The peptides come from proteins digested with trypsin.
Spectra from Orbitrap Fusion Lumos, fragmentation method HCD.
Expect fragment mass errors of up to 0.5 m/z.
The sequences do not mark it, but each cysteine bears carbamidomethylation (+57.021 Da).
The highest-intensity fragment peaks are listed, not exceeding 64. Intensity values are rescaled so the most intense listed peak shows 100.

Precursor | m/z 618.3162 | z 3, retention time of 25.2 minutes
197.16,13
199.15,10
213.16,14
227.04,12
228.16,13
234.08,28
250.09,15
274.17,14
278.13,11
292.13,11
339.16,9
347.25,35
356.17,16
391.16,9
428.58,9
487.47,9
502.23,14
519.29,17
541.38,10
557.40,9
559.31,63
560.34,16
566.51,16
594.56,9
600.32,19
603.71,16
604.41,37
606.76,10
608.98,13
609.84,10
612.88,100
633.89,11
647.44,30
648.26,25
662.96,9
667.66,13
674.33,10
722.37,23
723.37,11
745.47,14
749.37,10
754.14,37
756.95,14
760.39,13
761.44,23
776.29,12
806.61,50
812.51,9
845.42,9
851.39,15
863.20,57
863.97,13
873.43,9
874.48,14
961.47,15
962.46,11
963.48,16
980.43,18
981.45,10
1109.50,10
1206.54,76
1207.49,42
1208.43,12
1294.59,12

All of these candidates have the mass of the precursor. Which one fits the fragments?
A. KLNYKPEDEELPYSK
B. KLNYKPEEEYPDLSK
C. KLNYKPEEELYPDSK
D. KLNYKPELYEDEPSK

B

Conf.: 0.99
Ions assigned: y10 1206.54, y5 559.31, y14 2+ 863.20, y13 2+ 806.61, y10 13C 1207.49, b12 2+ 754.14, y3 347.25, b5 647.44, y2 234.08, y6 722.37, y8 980.43, b4 519.29, y10 2+ 603.71, b3 356.17, y5 13C 560.34, b9 2+ 566.51, y7 851.39, b4-NH3 or b8 2+ 502.23, b10 1294.59, b7 3+ 292.13, y6 13C 723.37, y8 13C 981.45, y9 1109.50, y12 2+ 749.37, b3-NH3 339.16, b9-H2O 2+ 557.40, b7 873.43